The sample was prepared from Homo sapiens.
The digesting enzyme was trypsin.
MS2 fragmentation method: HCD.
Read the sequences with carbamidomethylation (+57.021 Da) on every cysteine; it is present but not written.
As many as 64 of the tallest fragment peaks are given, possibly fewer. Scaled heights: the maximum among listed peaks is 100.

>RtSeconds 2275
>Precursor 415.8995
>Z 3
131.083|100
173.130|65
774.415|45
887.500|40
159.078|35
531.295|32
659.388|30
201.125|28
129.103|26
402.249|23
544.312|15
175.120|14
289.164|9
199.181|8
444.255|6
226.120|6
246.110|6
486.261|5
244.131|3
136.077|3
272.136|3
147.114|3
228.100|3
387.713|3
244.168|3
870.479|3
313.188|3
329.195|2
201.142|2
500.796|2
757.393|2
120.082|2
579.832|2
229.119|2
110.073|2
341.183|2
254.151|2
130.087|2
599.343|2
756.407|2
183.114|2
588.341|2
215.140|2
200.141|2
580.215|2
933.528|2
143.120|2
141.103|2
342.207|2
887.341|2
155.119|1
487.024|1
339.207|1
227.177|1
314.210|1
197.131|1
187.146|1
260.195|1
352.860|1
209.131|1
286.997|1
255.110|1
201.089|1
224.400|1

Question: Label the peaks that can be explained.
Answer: a2 = 131.083, b2 = 159.078, int SI-CO = 173.130, y1 = 175.120, int SI-H2O = 183.114, int IL-CO = 199.181, int SI = 201.125, int IL = 227.177, b3-H2O = 228.100, int LD = 229.119, int DK = 244.131, b3 = 246.110, y2-NH3 = 272.136, y2 = 289.164, int SIL = 314.210, b4-H2O = 341.183, int ILD = 342.207, y6++ = 387.713, y3 = 402.249, y7++ = 444.255, int LDKE = 486.261, y8++ = 500.796, y4 = 531.295, y9++ = 544.312, y10++ = 579.832, y5 = 659.388, y6-H2O = 756.407, y6-NH3 = 757.393, y6 = 774.415, y7-NH3 = 870.479, y7 = 887.500

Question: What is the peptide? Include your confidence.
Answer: SASILDKEINR
Confidence in the match: almost certain
Competing matches: none found

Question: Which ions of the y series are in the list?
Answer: y1, y2, y3, y4, y5, y6, y7, y8, y9 and y10.

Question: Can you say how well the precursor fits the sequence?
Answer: The theoretical value, m/z 415.8981, yields a relative error of +3.4 ppm.

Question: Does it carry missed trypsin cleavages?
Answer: 1 found, after K7.

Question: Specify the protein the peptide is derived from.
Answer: Structural maintenance of chromosomes protein 6 (SMC6, Q96SB8), residues 863 to 873.